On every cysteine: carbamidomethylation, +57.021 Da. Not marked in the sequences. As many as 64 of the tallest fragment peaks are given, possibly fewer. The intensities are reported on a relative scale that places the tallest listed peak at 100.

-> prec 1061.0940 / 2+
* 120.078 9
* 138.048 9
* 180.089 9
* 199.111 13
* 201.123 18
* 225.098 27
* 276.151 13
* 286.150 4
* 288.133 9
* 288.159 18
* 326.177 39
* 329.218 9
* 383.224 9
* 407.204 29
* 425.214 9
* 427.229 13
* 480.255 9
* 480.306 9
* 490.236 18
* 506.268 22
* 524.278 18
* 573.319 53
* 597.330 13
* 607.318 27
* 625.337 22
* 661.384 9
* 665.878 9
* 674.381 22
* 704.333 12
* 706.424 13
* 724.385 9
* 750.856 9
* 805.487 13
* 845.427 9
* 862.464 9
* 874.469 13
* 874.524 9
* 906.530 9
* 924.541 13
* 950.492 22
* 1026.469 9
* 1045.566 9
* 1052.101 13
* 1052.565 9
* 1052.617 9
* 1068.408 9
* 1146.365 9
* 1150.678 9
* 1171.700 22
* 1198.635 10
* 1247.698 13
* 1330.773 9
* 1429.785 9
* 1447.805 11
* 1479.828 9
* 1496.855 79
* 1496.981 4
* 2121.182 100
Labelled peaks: {"y5": 573.319, "y6 +T": 674.381, "y11": 1171.700, "y14 +PLD": 1496.855, "b2 +HS": 225.098, "b4 +VT": 425.214, "b5 +V": 524.278, "b6 +T": 625.337, "b9 +PLD": 950.492, "b12 +LAL": 1247.698, "b14 +TV": 1447.805, "y3-H2O": 329.218, "y14-NH3": 1479.828, "b4-H2O": 407.204, "b5-H2O": 506.268, "b6-H2O": 607.318, "b10-H2O": 1045.566, "b13-H2O++": 665.878, "b14-H2O": 1429.785, "precursor-H2O++": 1052.101, "precursor-NH3++": 1052.565, "precursor": 2121.182, "int VT": 201.123}
Peptide: HSVTVTPLDLALTVTPEVTK
Match confidence: 0.90
Next best: -
Modifications: none
Calculated mass: 2120.1729 Da
Precursor error: +0.3 ppm
Matched intensity: 59%
Cleavages seen: 8 of 19
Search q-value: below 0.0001
Order taken from the database: H1-S2, V3-T4, P7-D9, L10-L12, T13-V14, P16-K20

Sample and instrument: The analysed material came from Sus scrofa domesticus. Sample conditions: material: spermatozoa. Protein digestion was performed with trypsin. Instrument used: TripleTOF 5600.